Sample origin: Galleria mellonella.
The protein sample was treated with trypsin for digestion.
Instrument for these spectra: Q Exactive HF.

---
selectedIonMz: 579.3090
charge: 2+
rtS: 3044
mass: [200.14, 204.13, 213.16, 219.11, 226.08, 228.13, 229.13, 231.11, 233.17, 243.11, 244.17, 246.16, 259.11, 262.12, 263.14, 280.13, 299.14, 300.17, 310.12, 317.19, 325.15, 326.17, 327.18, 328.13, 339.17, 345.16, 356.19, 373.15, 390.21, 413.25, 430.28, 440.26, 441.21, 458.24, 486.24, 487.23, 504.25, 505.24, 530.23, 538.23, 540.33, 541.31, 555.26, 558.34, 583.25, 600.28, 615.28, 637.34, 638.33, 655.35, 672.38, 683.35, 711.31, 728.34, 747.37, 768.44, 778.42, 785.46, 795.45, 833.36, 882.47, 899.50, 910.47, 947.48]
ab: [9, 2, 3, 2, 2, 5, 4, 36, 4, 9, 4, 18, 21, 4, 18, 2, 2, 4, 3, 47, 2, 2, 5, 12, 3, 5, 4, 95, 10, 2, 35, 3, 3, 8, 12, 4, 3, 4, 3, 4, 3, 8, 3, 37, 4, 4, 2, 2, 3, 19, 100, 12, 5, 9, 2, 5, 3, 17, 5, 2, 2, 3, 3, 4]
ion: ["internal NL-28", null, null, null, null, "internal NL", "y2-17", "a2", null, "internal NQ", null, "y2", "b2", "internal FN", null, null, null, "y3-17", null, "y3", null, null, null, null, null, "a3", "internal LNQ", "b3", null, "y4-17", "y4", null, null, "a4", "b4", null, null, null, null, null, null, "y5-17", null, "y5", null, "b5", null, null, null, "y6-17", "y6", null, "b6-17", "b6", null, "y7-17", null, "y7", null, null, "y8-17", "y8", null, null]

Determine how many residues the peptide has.
10 residues in total.

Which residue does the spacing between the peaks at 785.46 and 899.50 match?
Between the peaks lies a gap of 114.04, matching asparagine (N), for which the residue mass is 114.04.

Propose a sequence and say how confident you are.
[Gln->pyro-Glu]-QFNLNQIAAR (prob. 99%)

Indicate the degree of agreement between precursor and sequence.
theoretical_mz=579.3067; error=+3.9 ppm.

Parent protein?
Scolexin (SCA, A0A3G1T190), residues 135 to 144; it is shared, with other genes numbering 1.